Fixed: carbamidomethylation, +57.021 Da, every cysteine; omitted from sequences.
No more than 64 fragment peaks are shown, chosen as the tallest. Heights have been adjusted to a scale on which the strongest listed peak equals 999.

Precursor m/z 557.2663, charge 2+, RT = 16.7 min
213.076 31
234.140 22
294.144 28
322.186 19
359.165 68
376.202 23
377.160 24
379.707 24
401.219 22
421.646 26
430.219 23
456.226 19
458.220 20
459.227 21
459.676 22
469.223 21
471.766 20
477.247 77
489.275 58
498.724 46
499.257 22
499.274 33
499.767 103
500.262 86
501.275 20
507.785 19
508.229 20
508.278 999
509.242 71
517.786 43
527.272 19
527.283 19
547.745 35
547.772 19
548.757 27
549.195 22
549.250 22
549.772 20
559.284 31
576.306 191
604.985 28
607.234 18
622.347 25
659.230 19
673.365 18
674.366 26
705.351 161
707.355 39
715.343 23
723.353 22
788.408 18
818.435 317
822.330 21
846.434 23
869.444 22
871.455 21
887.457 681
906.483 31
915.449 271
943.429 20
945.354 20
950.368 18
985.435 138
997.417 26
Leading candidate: KS[+79.9663]LESINSR
Chance of being right: 0.99
Modifications: phosphorylation on S2
Calculated monoisotopic mass: 1112.5227 Da
Precursor error: -4.2 ppm
Intensity explained: 61%
Protein: Large ribosomal subunit protein eL30 (RPL30, P62888)
Stretches of unproven order: I6-R9
Fragment matches:
m/z 508.278: precursor-98^2
m/z 887.457: y(8)-98
m/z 818.435: y(7)
m/z 576.306: y(5)
m/z 705.351: y(6)
m/z 985.435: y(8)
m/z 359.165: y(3)-17
m/z 489.275: y(4)
m/z 559.284: y(5)-17
m/z 548.757: precursor-17^2
m/z 527.283: b(5)-98

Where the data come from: The material is from Homo sapiens. Proteogenomic study of adenocarcinoma of the esophagogastric junction (AEG), profiling the proteome and phosphoproteome of tumor tissues and paired normal adjacent tissues from 103 untreated patients. Tumor versus normal differences and proteomic subtypes of tumors were examined. The enzyme used for digestion was trypsin. Recorded on autoflex.